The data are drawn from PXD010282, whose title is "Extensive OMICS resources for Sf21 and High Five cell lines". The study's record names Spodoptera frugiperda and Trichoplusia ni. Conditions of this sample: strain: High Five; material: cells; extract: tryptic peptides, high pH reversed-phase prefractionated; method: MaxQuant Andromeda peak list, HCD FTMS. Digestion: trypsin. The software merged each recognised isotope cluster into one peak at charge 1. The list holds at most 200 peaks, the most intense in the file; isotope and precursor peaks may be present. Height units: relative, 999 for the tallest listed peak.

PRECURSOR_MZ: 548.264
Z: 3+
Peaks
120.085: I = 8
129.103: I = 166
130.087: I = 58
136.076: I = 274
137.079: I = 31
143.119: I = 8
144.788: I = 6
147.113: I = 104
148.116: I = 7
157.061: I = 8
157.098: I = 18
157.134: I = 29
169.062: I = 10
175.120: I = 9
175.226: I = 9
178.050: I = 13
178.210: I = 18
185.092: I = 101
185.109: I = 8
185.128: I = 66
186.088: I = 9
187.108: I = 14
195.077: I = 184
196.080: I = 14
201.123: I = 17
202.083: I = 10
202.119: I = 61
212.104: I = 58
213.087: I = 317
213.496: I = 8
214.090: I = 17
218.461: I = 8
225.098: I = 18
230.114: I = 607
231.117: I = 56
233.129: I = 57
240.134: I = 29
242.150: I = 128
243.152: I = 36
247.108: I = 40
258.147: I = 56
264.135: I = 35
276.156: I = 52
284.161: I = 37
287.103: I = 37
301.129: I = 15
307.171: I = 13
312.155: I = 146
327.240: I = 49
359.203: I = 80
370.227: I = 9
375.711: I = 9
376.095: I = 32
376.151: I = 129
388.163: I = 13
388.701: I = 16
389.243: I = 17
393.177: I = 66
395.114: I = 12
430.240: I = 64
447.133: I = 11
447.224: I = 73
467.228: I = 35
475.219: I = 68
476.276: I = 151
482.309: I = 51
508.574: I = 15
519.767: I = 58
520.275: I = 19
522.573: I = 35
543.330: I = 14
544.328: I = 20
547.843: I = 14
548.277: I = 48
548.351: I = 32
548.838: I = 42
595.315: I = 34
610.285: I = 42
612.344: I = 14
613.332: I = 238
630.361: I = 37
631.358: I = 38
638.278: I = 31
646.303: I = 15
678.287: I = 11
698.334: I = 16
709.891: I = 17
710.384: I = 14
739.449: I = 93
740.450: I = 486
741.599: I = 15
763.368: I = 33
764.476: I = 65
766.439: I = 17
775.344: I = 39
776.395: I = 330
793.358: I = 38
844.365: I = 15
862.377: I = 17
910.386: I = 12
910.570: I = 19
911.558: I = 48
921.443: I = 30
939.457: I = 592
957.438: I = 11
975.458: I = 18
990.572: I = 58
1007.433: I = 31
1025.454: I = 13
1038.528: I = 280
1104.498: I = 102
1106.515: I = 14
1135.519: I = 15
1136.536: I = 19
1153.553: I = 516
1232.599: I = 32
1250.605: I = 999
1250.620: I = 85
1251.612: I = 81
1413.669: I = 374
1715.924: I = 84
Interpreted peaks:
mz,ion
147.113,y1 +K
276.156,y2 +E
389.243,y3 +L
476.276,y4 +S
613.332,y5 +H
307.171,y5(2+)
776.395,y6 +Y
388.701,y6(2+)
939.457,y7 +Y
1038.528,y8 +V
519.767,y8(2+)
1153.553,y9 +D
1250.605,y10 +P
1413.669,y11 +Y
230.114,b2 +TQ
393.177,b3 +Y
129.103,y1-H2O
130.087,y1-NH3
258.147,y2-H2O
595.315,y5-H2O
921.443,y7-H2O
1136.536,y9-NH3
1232.599,y10-H2O
698.334,y11-H2O(2+)
212.104,b2-H2O
213.087,b2-NH3
376.151,b3-NH3
202.119,a2
201.123,int. SL
225.098,int. HS
301.129,int. YH
312.155,int. PDV
388.163,int. YHS
467.228,int. HSLE
475.219,int. YPDV
638.278,int. PDVYY
775.344,int. PDVYYH
136.076,immonium Y
137.079,immonium Y isotope
148.116,y1 isotope
214.090,b2-NH3 isotope
231.117,b2 isotope
1251.612,y10 isotope
Leading candidate: TQYPDVYYHSLEK 99%
PTMs: none | Intensity explained: 67% | Bond coverage: 11 of 12 | Observed mass: 1641.770 Da | Order not shown by the fragments: T1-Q2